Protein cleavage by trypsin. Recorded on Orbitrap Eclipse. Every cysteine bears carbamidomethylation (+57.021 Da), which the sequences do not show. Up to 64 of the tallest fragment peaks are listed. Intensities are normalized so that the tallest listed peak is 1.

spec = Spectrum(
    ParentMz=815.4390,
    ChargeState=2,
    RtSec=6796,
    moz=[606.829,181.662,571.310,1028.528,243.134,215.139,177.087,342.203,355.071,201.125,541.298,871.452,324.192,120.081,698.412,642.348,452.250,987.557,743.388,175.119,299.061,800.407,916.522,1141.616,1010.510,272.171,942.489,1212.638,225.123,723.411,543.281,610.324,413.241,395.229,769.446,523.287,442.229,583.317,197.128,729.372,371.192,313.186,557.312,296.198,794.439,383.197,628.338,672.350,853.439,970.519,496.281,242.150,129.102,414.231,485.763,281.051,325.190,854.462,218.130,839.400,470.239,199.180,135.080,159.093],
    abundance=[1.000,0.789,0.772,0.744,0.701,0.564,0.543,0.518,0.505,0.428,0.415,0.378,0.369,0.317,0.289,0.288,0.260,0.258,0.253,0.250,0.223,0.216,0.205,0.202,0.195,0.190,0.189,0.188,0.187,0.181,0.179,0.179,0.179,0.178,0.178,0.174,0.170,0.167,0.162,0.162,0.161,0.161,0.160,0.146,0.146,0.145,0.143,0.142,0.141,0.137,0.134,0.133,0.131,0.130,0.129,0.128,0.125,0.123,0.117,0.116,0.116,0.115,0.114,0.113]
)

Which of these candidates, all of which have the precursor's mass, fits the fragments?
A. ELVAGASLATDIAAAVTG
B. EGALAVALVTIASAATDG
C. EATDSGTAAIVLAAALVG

Chosen: A (ELVAGASLATDIAAAVTG). Count of matched b and y ions: 9 for A, 3 for B and 0 for C.

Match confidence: firm
Peak assignments: 177.09 (y2), 201.13 (int SL), 215.14 (a2), 225.12 (b2-H2O), 242.15 (int AAV), 243.13 (b2), 313.19 (int AAAV), 324.19 (b3-H2O), 342.20 (b3), 371.19 (int DIAA), 395.23 (b4-H2O), 413.24 (b4), 452.25 (b5-H2O), 523.29 (b6-H2O), 541.30 (b6), 610.32 (b7-H2O), 628.34 (b7), 723.41 (b8-H2O), 794.44 (b9-H2O), 800.41 (y9-H2O), 871.45 (y10-H2O), 1010.51 (b11-H2O), 1028.53 (b11), 1141.62 (b12), 1212.64 (b13)